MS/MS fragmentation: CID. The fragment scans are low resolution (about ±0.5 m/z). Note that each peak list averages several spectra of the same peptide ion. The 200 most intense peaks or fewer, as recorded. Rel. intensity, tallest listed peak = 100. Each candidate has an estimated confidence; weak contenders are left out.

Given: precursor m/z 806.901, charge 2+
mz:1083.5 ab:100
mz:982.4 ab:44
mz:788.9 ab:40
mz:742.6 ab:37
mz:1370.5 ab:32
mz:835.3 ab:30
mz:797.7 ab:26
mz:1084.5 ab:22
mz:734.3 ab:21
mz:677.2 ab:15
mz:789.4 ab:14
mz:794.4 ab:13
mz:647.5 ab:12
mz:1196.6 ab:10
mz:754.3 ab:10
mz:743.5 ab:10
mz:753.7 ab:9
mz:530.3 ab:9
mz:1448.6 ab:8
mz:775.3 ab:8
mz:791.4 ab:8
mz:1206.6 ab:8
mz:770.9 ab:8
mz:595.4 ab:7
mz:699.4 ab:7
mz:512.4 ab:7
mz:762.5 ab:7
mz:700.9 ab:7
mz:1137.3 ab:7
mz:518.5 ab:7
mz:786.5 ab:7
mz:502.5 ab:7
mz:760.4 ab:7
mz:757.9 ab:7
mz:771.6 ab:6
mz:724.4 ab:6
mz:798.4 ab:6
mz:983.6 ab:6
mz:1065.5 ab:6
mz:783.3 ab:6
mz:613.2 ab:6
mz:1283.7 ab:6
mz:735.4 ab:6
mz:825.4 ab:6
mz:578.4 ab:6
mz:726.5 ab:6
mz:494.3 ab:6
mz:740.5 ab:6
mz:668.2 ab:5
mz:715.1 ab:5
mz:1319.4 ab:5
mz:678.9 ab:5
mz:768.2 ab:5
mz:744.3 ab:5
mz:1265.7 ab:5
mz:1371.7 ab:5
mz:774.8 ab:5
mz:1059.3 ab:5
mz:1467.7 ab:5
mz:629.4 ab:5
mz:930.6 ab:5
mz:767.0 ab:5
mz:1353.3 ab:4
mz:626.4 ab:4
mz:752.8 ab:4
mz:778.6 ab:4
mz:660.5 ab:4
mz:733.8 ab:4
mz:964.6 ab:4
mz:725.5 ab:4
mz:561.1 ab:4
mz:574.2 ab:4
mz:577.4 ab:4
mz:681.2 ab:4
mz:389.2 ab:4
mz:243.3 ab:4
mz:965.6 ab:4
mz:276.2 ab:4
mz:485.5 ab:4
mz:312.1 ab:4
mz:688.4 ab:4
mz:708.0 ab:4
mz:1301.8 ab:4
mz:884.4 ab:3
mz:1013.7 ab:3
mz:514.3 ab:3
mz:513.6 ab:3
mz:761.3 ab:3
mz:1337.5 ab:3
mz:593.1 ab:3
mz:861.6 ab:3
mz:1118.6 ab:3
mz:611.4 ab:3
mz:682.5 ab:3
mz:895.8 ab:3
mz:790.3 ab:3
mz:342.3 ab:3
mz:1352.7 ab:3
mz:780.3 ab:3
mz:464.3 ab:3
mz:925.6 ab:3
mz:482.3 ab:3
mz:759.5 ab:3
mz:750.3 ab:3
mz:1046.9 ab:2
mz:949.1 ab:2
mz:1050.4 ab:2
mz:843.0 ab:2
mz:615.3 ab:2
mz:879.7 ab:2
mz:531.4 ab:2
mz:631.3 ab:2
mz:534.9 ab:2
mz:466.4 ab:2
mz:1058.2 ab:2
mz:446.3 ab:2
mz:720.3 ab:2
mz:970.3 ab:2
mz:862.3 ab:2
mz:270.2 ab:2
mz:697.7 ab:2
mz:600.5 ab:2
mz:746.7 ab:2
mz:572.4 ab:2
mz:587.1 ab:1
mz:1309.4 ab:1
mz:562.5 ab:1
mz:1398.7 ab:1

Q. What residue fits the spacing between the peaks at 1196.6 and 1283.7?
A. For a gap of 87.1, the match is serine (S), with residue mass 87.0.

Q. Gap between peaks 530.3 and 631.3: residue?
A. That is a gap of 101.0, so it matches threonine (T) (residue mass 101.0).

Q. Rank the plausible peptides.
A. IESSITFTSEEIEK (high, 99%)

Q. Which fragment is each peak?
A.
y2+ +EK	276.2
y6+	734.3
y7+ +T	835.3
y8+ +F	982.4
y9+ +T	1083.5
y10+ +I	1196.6
y11+ +S	1283.7
y12+ +S	1370.5
b5+	530.3
b6+ +T	631.3
y9-H2O+	1065.5
y12-H2O+	1352.7
b3-H2O+	312.1
b6-H2O+	613.2
b7-H2O+	760.4
b11-H2O+	1206.6
b13-H2O+	1448.6
precursor-H2O++	797.7
b5+ isotope	531.4
y6+ isotope	735.4
b7-H2O+ isotope	761.3
y8+ isotope	983.6
y9+ isotope	1084.5
y12+ isotope	1371.7

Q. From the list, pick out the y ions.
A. y2, y6, y7, y8, y9, y10, y11 and y12.

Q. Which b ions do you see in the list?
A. b5 and b6.

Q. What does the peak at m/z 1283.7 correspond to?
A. The ion y11+ gives the peak at m/z 1283.7; it corresponds to the last 11 residues (SITFTSEEIEK), charge 1+.